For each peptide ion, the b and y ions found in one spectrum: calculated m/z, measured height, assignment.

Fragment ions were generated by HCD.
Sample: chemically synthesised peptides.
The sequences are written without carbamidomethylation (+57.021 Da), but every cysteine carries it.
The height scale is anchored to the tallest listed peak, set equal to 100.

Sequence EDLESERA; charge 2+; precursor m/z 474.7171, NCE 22
245.077 = 20 (b2)
246.156 = 9 (y2)
296.140 = 2 (y5(2+))
352.682 = 19 (y6(2+))
358.161 = 7 (b3)
375.199 = 14 (y3)
462.231 = 100 (y4)
487.203 = 5 (b4)
591.273 = 51 (y5)
704.357 = 19 (y6)
819.384 = 3 (y7)

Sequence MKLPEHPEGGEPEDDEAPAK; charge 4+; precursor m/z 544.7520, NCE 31
147.113 = 17 (y1)
218.150 = 6 (y2)
258.145 = 2 (y5(2+))
260.143 = 22 (b2)
315.203 = 62 (y3)
315.658 = 3 (y6(2+))
373.172 = 3 (y7(2+))
373.227 = 29 (b3)
386.240 = 32 (y4)
481.742 = 2 (b8(2+))
486.219 = 17 (y9(2+))
510.253 = 3 (b9(2+))
515.282 = 22 (y5)
538.763 = 19 (b10(2+))
599.322 = 2 (b5)
603.285 = 100 (b11(2+))
630.309 = 26 (y6)
651.811 = 7 (b12(2+))
716.332 = 8 (b13(2+))
736.381 = 11 (b6)
745.336 = 64 (y7)
831.359 = 3 (b15(2+))
874.379 = 6 (y8)
895.880 = 2 (b16(2+))
1205.562 = 3 (b11)

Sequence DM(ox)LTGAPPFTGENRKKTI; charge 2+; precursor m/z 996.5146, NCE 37
233.150 = 2 (y2)
263.070 = 85 (b2)
361.245 = 5 (y3)
376.154 = 16 (b3)
477.201 = 5 (b4)
523.801 = 2 (y9(2+))
534.223 = 8 (b5)
597.336 = 6 (y10(2+))
605.260 = 6 (b6)
645.441 = 5 (y5)
645.862 = 36 (y11(2+))
694.388 = 100 (y12(2+))
729.907 = 2 (y13(2+))
759.484 = 20 (y6)
888.526 = 5 (y7)
945.548 = 20 (y8)
1046.595 = 21 (y9)
1193.664 = 11 (y10)
1290.716 = 29 (y11)
1387.769 = 71 (y12)
1458.806 = 2 (y13)
1515.828 = 6 (y14)
1616.875 = 2 (y15)

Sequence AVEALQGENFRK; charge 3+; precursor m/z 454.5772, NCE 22
171.113 = 12 (b2)
300.155 = 2 (b3)
375.698 = 2 (y6(2+))
439.728 = 3 (y7(2+))
496.270 = 7 (y8(2+))
531.788 = 17 (y9(2+))
596.309 = 100 (y10(2+))
645.844 = 5 (y11(2+))
750.389 = 4 (y6)
878.448 = 2 (y7)

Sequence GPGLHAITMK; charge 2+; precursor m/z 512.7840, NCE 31
147.113 = 100 (y1)
155.081 = 18 (b2)
212.103 = 32 (b3)
278.153 = 24 (y2)
325.187 = 5 (b4)
350.694 = 5 (y6(2+))
374.211 = 3 (b8(2+))
379.201 = 22 (y3)
435.747 = 5 (y8(2+))
439.731 = 4 (b9(2+))
462.246 = 17 (b5)
484.273 = 34 (y9(2+))
492.285 = 17 (y4)
533.283 = 17 (b6)
563.322 = 33 (y5)
646.367 = 25 (b7)
700.381 = 67 (y6)
747.415 = 24 (b8)
813.465 = 12 (y7)
870.487 = 27 (y8)
878.455 = 41 (b9)

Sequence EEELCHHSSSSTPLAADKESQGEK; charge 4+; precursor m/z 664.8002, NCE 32
147.113 = 39 (y1)
259.092 = 43 (b2)
333.177 = 25 (y3)
388.135 = 11 (b3)
403.206 = 32 (y7(2+))
424.886 = 11 (y12(3+))
460.720 = 25 (y8(2+))
461.235 = 7 (y4)
468.187 = 7 (b7(2+))
496.238 = 39 (y9(2+))
531.757 = 43 (y10(2+))
548.267 = 54 (y5)
555.219 = 11 (b9(2+))
636.825 = 100 (y12(2+))
665.984 = 43 (y19(3+))
677.310 = 79 (y6)
687.349 = 18 (y13(2+))
692.775 = 21 (b12(2+))
719.327 = 82 (y20(3+))
730.865 = 11 (y14(2+))
757.022 = 46 (y21(3+))
774.381 = 29 (y15(2+))
794.349 = 36 (b22(3+))
797.844 = 14 (b14(2+))
800.036 = 79 (y22(3+))
805.405 = 39 (y7)
817.897 = 36 (y16(2+))
833.362 = 14 (b15(2+))
837.363 = 7 (b23(3+))
843.050 = 18 (y23(3+))
861.413 = 71 (y17(2+))
920.432 = 54 (y8)
926.394 = 7 (b17(2+))
929.943 = 29 (y18(2+))
990.442 = 7 (b18(2+))
991.469 = 68 (y9)
1062.506 = 61 (y10)
1175.590 = 14 (y11)
1272.643 = 18 (y12)

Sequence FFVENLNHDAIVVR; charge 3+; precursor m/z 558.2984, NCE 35
175.119 = 28 (y1)
274.187 = 9 (y2)
295.144 = 47 (b2)
373.256 = 20 (y3)
405.235 = 26 (y7(2+))
462.257 = 16 (y8(2+))
486.340 = 11 (y4)
518.799 = 10 (y9(2+))
557.377 = 38 (y5)
575.820 = 48 (y10(2+))
640.341 = 39 (y11(2+))
672.404 = 45 (y6)
689.875 = 100 (y12(2+))
763.410 = 25 (y13(2+))
809.463 = 59 (y7)
923.506 = 51 (y8)
1036.590 = 12 (y9)
1150.633 = 15 (y10)
1279.675 = 8 (y11)

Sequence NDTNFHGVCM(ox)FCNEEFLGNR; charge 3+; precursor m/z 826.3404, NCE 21
175.119 = 13 (y1)
230.077 = 29 (b2)
289.162 = 12 (y2)
331.125 = 6 (b3)
346.183 = 100 (y3)
445.168 = 5 (b4)
459.267 = 48 (y4)
489.736 = 5 (y8(2+))
523.211 = 7 (b9(2+))
569.751 = 15 (y9(2+))
592.236 = 7 (b5)
596.729 = 30 (b10(2+))
606.336 = 75 (y5)
643.285 = 24 (y10(2+))
670.263 = 28 (b11(2+))
716.803 = 14 (y11(2+))
729.295 = 7 (b6)
735.378 = 75 (y6)
750.279 = 28 (b12(2+))
786.317 = 4 (b7)
796.818 = 43 (y12(2+))
807.300 = 22 (b13(2+))
864.421 = 39 (y7)
871.821 = 59 (b14(2+))
874.863 = 7 (y14(2+))
885.385 = 39 (b8)
936.343 = 38 (b15(2+))
943.393 = 11 (y15(2+))
978.464 = 67 (y8)
1009.877 = 21 (b16(2+))
1016.927 = 9 (y16(2+))
1045.416 = 17 (b9)
1066.419 = 17 (b17(2+))
1073.948 = 16 (y17(2+))
1124.472 = 29 (y18(2+))
1138.495 = 35 (y9)
1192.451 = 14 (b10)
1285.563 = 12 (y10)
1339.519 = 15 (b11)
1499.550 = 3 (b12)

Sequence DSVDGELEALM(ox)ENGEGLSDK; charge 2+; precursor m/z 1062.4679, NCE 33
147.113 = 28 (y1)
203.066 = 30 (b2)
262.140 = 28 (y2)
302.135 = 13 (b3)
349.172 = 74 (y3)
417.162 = 16 (b4)
462.256 = 10 (y4)
474.183 = 9 (b5)
519.277 = 100 (y5)
603.226 = 39 (b6)
648.320 = 18 (y6)
705.341 = 70 (y7)
716.310 = 22 (b7)
819.384 = 59 (y8)
916.389 = 7 (b9)
948.427 = 64 (y9)
1095.462 = 73 (y10)
1208.546 = 53 (y11)
1279.583 = 71 (y12)
1408.626 = 43 (y13)
1521.710 = 20 (y14)

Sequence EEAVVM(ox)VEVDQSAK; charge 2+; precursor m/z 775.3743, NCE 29
147.113 = 15 (y1)
218.150 = 7 (y2)
259.092 = 30 (b2)
305.182 = 14 (y3)
330.130 = 76 (b3)
429.198 = 41 (b4)
433.241 = 20 (y4)
511.745 = 16 (y9(2+))
528.266 = 9 (b5)
548.267 = 26 (y5)
561.279 = 18 (y10(2+))
610.813 = 6 (y11(2+))
646.332 = 4 (y12(2+))
647.336 = 31 (y6)
675.302 = 8 (b6)
774.370 = 4 (b7)
776.378 = 63 (y7)
875.447 = 74 (y8)
1022.482 = 94 (y9)
1121.551 = 100 (y10)
1220.619 = 13 (y11)
1291.656 = 13 (y12)

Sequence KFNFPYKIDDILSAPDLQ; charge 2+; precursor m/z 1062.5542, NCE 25
147.076 = 9 (y1)
260.160 = 8 (y2)
276.171 = 3 (b2)
390.214 = 2 (b3)
472.240 = 100 (y4)
537.282 = 8 (b4)
543.277 = 22 (y5)
630.309 = 10 (y6)
743.393 = 5 (y7)
747.903 = 2 (b12(2+))
791.419 = 4 (b13(2+))
826.938 = 22 (b14(2+))
856.477 = 4 (y8)
875.464 = 4 (b15(2+))
925.493 = 6 (b7)
932.978 = 39 (b16(2+))
971.504 = 2 (y9)
989.520 = 57 (b17(2+))
998.507 = 3 (y17(2+))
1038.577 = 4 (b8)
1153.604 = 5 (b9)
1268.631 = 6 (b10)
1494.799 = 7 (b12)
1652.868 = 8 (b14)

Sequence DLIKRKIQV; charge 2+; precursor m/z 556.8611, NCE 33
118.086 = 4 (y1)
229.118 = 93 (b2)
246.145 = 24 (y2)
342.202 = 6 (b3)
359.229 = 3 (y3)
377.750 = 11 (b6(2+))
386.264 = 19 (y6(2+))
434.292 = 34 (b7(2+))
442.806 = 73 (y7(2+))
487.324 = 9 (y4)
498.322 = 73 (b8(2+))
499.348 = 61 (y8(2+))
626.398 = 20 (b5)
643.425 = 39 (y5)
754.493 = 60 (b6)
771.520 = 100 (y6)
867.577 = 61 (b7)
884.604 = 64 (y7)

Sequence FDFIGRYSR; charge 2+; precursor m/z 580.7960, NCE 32
175.119 = 9 (y1)
262.151 = 1 (y2)
263.103 = 13 (b2)
319.672 = 2 (y5(2+))
376.214 = 2 (y6(2+))
410.171 = 10 (b3)
425.214 = 4 (y3)
449.748 = 100 (y7(2+))
507.262 = 5 (y8(2+))
638.337 = 3 (y5)
736.378 = 2 (b6)
751.421 = 1 (y6)
986.473 = 3 (b8)